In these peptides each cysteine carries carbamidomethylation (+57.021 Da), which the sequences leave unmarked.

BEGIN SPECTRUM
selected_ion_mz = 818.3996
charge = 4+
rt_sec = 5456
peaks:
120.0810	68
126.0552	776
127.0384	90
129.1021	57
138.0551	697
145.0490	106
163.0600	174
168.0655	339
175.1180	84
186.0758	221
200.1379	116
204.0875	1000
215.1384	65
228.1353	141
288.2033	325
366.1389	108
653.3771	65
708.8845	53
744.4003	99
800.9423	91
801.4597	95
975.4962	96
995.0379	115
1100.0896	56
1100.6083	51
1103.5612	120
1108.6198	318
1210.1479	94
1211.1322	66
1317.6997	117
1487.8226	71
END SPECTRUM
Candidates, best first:
1. N(+1054.37)LSTSIIAVTIQGGAHHLDLR (very likely, 90%)
PTMs: an N-glycan of composition HexNAc2Hex4 on N1
Chemical formula: C136H228N32O60
Share of listed intensity explained: 74%
Cleavages seen: 10 of 20
Precursor neutral mass: 3269.569 Da
Residues whose order the peaks leave open: N1-L2, S3-I6, T10-I11, G13-H16, H17-D19
Fragment assignments:
m/z 138.0551: ox HexNAc fragment
m/z 168.0655: ox HexNAc-2H2O
m/z 175.1180: y1
m/z 186.0758: ox HexNAc-H2O
m/z 200.1379: a2
m/z 204.0875: ox HexNAc
m/z 215.1384: internal TI
m/z 228.1353: b2
m/z 288.2033: y2
m/z 366.1389: ox HexHexNAc
m/z 653.3771: y5
m/z 708.8845: y13++
m/z 744.4003: y14++
m/z 800.9423: y15++
m/z 975.4962: y9
m/z 995.0379: y19++
m/z 1103.5612: y10
m/z 1108.6198: Y0++
m/z 1210.1479: Y1++
m/z 1317.6997: y12
m/z 1487.8226: y14

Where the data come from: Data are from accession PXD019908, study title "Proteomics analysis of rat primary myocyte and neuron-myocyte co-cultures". Sample: Rattus norvegicus. Protein digestion was performed with trypsin. MS instrument: Q Exactive.